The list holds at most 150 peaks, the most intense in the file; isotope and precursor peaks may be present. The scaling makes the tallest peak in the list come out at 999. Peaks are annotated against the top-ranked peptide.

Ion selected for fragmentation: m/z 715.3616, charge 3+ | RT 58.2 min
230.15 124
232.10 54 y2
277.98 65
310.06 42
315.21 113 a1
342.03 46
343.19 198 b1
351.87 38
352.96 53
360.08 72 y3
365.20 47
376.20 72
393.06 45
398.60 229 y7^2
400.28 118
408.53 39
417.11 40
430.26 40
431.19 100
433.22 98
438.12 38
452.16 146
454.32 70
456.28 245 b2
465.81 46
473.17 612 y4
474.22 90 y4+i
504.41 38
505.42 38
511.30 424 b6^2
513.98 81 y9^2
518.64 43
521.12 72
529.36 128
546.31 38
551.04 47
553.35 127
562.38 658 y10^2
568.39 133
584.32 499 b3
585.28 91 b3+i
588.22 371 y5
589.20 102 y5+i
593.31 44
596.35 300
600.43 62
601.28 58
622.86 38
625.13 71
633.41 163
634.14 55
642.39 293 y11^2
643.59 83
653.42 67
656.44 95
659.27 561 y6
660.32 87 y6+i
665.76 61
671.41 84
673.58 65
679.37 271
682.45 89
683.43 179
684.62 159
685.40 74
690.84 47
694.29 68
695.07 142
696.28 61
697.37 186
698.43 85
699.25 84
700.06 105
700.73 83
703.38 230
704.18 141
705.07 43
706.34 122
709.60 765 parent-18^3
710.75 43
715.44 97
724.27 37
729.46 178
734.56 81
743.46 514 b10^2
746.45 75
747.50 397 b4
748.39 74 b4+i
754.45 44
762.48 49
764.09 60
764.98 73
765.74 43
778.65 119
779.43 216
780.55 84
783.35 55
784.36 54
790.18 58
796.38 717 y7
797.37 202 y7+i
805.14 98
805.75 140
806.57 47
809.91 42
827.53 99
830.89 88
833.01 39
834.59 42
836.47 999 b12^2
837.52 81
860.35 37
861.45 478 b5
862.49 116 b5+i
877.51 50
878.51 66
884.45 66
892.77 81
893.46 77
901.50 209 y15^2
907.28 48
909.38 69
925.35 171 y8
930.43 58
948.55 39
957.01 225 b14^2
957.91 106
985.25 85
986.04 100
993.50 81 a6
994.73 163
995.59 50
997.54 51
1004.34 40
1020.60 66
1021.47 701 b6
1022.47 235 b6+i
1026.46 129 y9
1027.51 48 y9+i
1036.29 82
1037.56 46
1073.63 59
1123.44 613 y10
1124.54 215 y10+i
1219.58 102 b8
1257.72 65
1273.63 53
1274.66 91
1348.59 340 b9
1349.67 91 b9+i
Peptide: (+229.16)-LLQYNC(+57.02)PTEHADLQGR (near certain)
Error: -2.5 ppm
Protein: Uveal autoantigen with coiled-coil domains and ankyrin repeats (UACA, Q9BZF9)
Position in protein: 120-135
Taxon: Homo sapiens
Precursor neutral mass: 2143.063 Da

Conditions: Species sampled: Homo sapiens. Protein cleavage by trypsin. Acquired on Orbitrap Fusion with CID. Fragment masses are of low resolution, good to about 0.5 m/z.